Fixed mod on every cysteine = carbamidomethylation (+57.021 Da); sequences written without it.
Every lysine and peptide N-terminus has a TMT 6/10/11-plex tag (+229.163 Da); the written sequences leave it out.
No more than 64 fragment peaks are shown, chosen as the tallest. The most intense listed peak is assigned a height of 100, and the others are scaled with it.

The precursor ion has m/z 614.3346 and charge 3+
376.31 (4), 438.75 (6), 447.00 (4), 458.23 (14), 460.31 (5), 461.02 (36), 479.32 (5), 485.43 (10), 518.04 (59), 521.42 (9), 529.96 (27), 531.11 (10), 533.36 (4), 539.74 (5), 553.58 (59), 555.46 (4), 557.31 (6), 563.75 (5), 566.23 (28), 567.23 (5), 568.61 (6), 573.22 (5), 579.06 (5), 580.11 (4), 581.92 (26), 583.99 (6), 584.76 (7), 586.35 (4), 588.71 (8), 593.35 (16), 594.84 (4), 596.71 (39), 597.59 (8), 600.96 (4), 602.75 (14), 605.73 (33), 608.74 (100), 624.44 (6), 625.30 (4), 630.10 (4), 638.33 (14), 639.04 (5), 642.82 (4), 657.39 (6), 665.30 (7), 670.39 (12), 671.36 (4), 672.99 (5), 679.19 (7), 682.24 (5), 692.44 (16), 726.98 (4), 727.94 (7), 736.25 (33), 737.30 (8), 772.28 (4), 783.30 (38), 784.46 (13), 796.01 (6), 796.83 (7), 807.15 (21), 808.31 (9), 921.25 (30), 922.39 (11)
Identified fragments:
ion	m/z
y5	566.23
y6	679.19
y7	736.25
y8	807.15
y9	921.25
y10²⁺	529.96
y11²⁺	586.35
y12²⁺	642.82
y13²⁺	692.44
b2	458.23
b3	557.31
b4	670.39
b5	783.30
b7²⁺	518.04
b8²⁺	553.58
b9²⁺	581.92
b10²⁺	638.33
y9²⁺ or b6²⁺	461.02
y5+i	567.23
b4+i	671.36
y7+i	737.30
b5+i	784.46
y8+i	808.31
y9+i	922.39
Match: LDVLIHNAGISSCGR (confidence 99%)
Modified residues: only the fixed ones | Elemental formula: C75[13C]4H134N23[15N]O24S | Precursor error: -0.5 ppm | Explained intensity: 55% | Cleavages seen: 9 of 14 | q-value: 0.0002 | Source protein: Dehydrogenase/reductase SDR family member 13 (Dhrs13, Q5SS80) | Position in protein: 116-130 | Species: Mus musculus | Precursor neutral mass: 1839.982 Da | Residues whose order the peaks leave open: L1-D2, S11-R15

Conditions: In terms of species, the sample is from Mus musculus. The peptides result from digestion with trypsin. Frag. method: CID. Fragments were measured at unit resolution, so match them within 0.5 m/z.